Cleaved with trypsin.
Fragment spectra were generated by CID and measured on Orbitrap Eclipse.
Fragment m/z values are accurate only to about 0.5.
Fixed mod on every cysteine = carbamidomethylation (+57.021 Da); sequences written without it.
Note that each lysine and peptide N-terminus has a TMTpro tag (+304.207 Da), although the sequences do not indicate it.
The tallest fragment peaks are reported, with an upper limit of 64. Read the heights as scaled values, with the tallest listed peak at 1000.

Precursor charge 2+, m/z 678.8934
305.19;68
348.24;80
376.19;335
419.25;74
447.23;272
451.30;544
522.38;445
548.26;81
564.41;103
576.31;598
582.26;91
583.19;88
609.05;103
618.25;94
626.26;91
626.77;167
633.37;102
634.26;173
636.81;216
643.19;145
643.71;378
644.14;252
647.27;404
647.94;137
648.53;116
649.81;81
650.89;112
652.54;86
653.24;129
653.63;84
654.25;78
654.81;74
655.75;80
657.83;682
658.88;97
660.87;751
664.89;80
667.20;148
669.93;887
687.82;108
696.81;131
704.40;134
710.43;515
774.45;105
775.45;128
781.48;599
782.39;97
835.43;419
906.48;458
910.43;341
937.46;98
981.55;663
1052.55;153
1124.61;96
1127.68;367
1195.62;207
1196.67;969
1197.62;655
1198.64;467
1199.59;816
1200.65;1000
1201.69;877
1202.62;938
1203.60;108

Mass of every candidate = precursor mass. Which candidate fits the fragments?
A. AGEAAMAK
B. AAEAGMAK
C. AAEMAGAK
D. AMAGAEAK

Selected: B, AAEAGMAK.

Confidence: confident, 99%
Labelled peaks:
* 451.30 = y1
* 522.38 = y2
* 710.43 = y4
* 781.48 = y5
* 910.43 = y6
* 981.55 = y7
* 376.19 = b1
* 447.23 = b2
* 576.31 = b3
* 647.27 = b4
* 704.40 = b5
* 835.43 = b6
* 906.48 = b7
* 348.24 = a1
* 419.25 = a2
* 548.26 = a3
* 669.93 = precursor-H2O 2+
* 782.39 = y5 isotope